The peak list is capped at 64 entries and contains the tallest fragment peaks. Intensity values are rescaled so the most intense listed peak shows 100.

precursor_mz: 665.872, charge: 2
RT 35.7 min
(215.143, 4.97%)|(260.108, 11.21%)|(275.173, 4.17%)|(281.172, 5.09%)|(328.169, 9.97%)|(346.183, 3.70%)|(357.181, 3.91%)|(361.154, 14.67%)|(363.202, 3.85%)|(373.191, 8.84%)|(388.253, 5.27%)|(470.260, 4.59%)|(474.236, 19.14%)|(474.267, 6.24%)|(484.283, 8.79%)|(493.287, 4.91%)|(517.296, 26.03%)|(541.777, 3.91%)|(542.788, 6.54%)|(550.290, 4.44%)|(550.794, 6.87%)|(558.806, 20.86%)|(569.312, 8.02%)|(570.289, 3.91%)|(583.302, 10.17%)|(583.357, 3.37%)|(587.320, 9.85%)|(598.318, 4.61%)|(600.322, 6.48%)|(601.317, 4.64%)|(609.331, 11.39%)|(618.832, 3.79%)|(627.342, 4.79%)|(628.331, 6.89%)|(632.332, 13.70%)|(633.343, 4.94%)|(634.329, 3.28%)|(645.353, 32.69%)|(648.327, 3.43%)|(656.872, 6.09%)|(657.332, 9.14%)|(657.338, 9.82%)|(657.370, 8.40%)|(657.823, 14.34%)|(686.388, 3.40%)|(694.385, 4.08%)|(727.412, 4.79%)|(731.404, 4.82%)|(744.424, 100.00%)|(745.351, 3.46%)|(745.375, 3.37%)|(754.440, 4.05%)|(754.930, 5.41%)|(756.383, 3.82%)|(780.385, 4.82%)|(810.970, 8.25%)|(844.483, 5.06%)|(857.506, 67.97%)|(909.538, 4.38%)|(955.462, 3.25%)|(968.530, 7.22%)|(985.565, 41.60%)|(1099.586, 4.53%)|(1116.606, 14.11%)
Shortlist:
#1 LTMQIVQELQK (prob. 99%)
Modified residues: none | Monoisotopic mass: 1329.7326 Da | Intensity explained: 72% | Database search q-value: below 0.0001 | Residues the ladder does not order: Q10-K11
Annotated peaks: int MQ = 260.108, y2 = 275.173, b3-H2O = 328.169, int TMQ = 361.154, int MQI = 373.191, y3 = 388.253, int IVQE = 470.260, b4 = 474.236, y8-H2O^2+ = 484.283, y8^2+ = 493.287, y4 = 517.296, y9-NH3^2+ = 550.290, y9^2+ = 558.806, b5-H2O = 569.312, b5-NH3 = 570.289, b5 = 587.320, y10-H2O^2+ = 600.322, y10^2+ = 609.331, y5-H2O = 627.342, y5-NH3 = 628.331, y5 = 645.353, precursor-H2O^2+ = 656.872, precursor-H2O^2+ M+1 = 657.370, b6 = 686.388, y6 = 744.424, y7 = 857.506, y8-NH3 = 968.530, y8 = 985.565, y9-NH3 = 1099.586, y9 = 1116.606

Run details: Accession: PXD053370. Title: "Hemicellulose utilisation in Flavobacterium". Source organism: Flavobacterium sp. F52. Recorded for this sample: strain: DSM2064 (UW101); material: whole cells; medium: minimal A medium with xyloglucan. Cleavage enzyme: trypsin. Data were collected on Orbitrap Fusion.